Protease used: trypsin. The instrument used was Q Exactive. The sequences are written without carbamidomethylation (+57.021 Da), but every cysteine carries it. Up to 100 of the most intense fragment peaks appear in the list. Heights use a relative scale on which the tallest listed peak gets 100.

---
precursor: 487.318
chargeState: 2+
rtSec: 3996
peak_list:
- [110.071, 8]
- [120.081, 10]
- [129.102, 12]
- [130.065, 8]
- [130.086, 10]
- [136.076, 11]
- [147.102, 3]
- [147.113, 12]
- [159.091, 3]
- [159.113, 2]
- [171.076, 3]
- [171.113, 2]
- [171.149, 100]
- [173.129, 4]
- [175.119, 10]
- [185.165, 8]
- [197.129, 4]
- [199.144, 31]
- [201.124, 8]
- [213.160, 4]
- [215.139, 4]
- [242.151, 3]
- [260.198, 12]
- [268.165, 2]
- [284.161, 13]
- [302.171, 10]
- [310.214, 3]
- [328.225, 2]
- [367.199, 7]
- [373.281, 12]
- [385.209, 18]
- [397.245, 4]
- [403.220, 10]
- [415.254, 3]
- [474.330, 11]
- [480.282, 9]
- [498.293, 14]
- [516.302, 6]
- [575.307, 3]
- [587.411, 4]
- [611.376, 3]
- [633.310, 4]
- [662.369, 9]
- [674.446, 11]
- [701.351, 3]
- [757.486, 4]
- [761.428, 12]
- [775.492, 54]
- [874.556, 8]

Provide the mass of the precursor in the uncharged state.
Multiplying (m/z − 1.00728) by 2 gives a neutral mass of 972.621 Da.

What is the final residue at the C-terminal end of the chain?
Lysine (K).

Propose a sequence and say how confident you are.
VVTSLTLLK
Est. probability: 99%

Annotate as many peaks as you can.
- 147.113: y1 +K
- 260.198: y2 +L
- 373.281: y3 +L
- 474.330: y4 +T
- 587.411: y5 +L
- 674.446: y6 +S
- 775.492: y7 +T
- 874.556: y8 +V
- 199.144: b2 +VV
- 129.102: y1-H2O
- 130.086: y1-NH3
- 757.486: y7-H2O
- 171.149: a2
- 173.129: internal VT-CO
- 197.129: internal LT-H2O
- 201.124: internal VT
- 215.139: internal LT
- 284.161: internal TSL-H2O
- 302.171: internal TSL
- 310.214: internal LTL-H2O
- 328.225: internal LTL
- 403.220: internal TSLT
- 415.254: internal SLTL

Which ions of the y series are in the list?
y1, y2, y3, y4, y5, y6, y7 and y8.

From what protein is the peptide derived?
Proteasome subunit beta (LOC101248875, A0A3Q7GHJ1), residues 113 to 121.